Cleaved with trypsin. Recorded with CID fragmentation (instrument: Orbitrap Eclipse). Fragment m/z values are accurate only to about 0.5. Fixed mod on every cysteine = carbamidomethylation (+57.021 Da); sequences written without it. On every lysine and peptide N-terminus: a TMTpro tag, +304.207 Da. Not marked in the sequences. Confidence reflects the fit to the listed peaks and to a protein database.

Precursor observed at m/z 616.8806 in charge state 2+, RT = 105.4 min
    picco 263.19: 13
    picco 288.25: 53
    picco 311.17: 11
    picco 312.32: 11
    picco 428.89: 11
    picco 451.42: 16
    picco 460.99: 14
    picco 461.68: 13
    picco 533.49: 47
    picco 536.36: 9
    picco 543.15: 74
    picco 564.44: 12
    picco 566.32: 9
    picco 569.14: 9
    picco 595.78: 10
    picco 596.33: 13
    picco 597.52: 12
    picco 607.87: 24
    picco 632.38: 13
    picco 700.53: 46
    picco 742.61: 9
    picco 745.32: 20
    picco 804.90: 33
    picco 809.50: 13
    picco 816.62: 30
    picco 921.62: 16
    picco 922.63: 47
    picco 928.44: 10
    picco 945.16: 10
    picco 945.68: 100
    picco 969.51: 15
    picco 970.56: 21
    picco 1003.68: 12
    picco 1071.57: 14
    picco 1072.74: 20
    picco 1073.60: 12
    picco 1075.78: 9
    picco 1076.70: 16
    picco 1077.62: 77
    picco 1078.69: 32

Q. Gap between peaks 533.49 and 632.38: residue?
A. Gap: 98.89 | Match: valine (V) | Residue mass: 99.07

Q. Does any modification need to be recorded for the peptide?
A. No reportable modification.

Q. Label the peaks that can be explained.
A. 945.68: b6 | 288.25: y2 | 533.49: b2 | 700.53: y6 | 816.62: b5 | 607.87: p-H2O(2+) | 632.38: b3

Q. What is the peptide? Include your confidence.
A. LDVLAELR, 95%

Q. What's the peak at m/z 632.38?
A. Identity of m/z 632.38: b3 - the first 3 residues (LDV), charge 1+.

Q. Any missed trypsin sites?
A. No site was missed.

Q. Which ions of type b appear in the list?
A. b2, b3, b5 and b6.

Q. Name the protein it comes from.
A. Golgb1 protein (Golgb1, B2RWW2), residues 757 to 764.